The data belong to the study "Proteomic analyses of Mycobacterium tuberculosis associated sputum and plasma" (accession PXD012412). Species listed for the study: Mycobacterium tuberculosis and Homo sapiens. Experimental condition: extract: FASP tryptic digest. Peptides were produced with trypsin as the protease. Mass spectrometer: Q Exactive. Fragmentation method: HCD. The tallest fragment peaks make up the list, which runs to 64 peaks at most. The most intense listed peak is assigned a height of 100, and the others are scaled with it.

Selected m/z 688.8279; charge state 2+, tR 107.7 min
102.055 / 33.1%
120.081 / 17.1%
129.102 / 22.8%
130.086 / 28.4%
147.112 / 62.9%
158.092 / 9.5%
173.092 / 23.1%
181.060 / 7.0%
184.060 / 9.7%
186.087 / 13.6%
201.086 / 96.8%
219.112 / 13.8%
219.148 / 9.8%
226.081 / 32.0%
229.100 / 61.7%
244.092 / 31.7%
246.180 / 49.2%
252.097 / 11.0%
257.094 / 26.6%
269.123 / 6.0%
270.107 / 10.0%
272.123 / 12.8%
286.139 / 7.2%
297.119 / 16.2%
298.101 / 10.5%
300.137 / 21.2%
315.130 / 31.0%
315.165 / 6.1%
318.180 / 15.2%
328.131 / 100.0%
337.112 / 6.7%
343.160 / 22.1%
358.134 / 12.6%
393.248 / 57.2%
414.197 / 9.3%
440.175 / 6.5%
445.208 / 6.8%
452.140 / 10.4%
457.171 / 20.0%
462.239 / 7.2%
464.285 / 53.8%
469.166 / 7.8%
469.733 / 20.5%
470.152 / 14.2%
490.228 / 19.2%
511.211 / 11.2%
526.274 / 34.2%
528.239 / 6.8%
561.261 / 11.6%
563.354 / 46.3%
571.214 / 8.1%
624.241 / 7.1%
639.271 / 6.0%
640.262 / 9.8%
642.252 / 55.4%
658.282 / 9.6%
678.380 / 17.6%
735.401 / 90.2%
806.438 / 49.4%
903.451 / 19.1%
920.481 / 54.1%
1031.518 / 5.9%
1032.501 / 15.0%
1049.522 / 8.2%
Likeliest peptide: C[Pyro-carbamidomethyl]LAENAGDVAFVK
P(correct): 0.75
Other possibilities: none
Assigned peaks: imm(E) (102.055); imm(F) (120.081); y1-H2O (129.102); y1-NH3 (130.086); y1 (147.112); int NA-CO (158.092); int AE-CO (173.092); int NA (186.087); int AE (201.086); int AF (219.112); int EN-H2O (226.081); a2 (229.100); int EN (244.092); y2 (246.180); b2 (257.094); int GDV (272.123); int DVA (286.139); int AEN-H2O (297.119); a3 (300.137); int AEN (315.130); int VAF (318.180); b3 (328.131); int AGDV (343.160); int NAGD (358.134); y3 (393.248); b4 (457.171); y4 (464.285); y5 (563.354); b5 (571.214); b6-H2O (624.241); b6 (642.252); y6 (678.380); y7 (735.401); y8 (806.438); y9-NH3 (903.451); y9 (920.481); y10-H2O (1031.518); y10-NH3 (1032.501); y10 (1049.522)